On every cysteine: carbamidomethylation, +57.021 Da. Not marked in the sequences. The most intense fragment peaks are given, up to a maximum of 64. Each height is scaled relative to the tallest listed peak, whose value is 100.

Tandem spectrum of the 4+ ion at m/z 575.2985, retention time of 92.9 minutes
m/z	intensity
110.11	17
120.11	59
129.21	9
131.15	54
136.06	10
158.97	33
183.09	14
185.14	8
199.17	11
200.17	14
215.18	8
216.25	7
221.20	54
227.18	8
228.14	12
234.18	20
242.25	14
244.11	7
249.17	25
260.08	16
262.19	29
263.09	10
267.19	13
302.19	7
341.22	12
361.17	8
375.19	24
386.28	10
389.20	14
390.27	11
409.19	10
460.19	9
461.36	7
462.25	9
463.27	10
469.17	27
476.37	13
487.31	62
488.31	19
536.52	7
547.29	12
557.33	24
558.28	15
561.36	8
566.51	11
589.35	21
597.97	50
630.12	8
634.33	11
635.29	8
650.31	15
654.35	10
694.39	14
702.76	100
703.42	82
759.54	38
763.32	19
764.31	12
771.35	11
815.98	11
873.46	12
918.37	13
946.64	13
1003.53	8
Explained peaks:
mz,ion
234.18,y2
487.31,y5
244.11,y5++
634.33,y6
771.35,y7
386.28,y7++
597.97,y11++
654.35,y12++
702.76,y13++
759.54,y14++
815.98,y15++
158.97,b2
260.08,b3
389.20,b4-H2O
763.32,b7-H2O
131.15,a2
469.17,y13+++ or y5-H2O
110.11,immonium H
120.11,immonium F
488.31,y5 M+1
764.31,b7-H2O M+1
First choice: SATFFNLLPLHDGNHFPGVSK (0.99)
Formula: C107H156N28O29
Share of listed intensity explained: 48%
Neutral mass: 2297.165 Da

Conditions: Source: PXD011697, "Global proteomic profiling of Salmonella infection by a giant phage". The biological material was derived from Salmonella phage SPN3US. enzyme=trypsin. MS/MS acquired on Orbitrap Fusion Lumos. Fragment tolerance: 0.5 m/z.